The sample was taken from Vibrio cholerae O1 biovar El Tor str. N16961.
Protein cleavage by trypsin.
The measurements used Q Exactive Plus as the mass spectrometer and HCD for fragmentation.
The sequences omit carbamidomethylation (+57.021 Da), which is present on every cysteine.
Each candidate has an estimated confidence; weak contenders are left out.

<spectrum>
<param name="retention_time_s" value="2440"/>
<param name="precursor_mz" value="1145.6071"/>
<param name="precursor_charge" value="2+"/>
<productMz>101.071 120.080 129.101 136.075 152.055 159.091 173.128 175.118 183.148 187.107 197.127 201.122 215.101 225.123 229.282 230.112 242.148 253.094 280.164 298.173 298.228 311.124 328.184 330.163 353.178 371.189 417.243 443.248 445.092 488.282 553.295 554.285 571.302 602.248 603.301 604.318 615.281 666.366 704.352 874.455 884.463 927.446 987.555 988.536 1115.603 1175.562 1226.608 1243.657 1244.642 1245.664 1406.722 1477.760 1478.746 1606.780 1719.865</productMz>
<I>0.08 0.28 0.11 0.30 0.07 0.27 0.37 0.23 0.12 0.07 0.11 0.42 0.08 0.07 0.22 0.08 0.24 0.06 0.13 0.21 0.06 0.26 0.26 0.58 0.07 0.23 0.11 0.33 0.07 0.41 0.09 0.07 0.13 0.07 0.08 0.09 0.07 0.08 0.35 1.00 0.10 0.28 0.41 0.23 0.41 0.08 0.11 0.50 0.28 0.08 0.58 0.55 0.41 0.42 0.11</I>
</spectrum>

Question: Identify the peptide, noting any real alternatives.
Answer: SLEIQLEAYQQLGLTDAIER 90%

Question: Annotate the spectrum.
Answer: 101.07: immonium Q | 136.08: immonium Y | 173.13: a2 | 175.12: y1 | 201.12: b2 | 242.15: internal IQ | 330.16: b3 | 353.18: internal EIQ-H2O | 371.19: internal EIQ | 417.24: y3 | 443.25: b4 | 488.28: y4 | 553.30: b5-H2O | 554.29: b5-NH3 | 571.30: b5 | 603.30: y5 | 666.37: b6-H2O | 704.35: y6 | 874.46: y8 | 884.46: b8 | 987.56: y9 | 1115.60: y10 | 1226.61: y11-NH3 | 1243.66: y11 | 1406.72: y12 | 1477.76: y13 | 1606.78: y14 | 1719.87: y15

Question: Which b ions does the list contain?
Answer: b2, b3, b4, b5 and b8.

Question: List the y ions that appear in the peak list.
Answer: y1, y3, y4, y5, y6, y8, y9, y10, y11, y12, y13, y14 and y15.

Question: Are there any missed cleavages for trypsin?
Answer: It has none.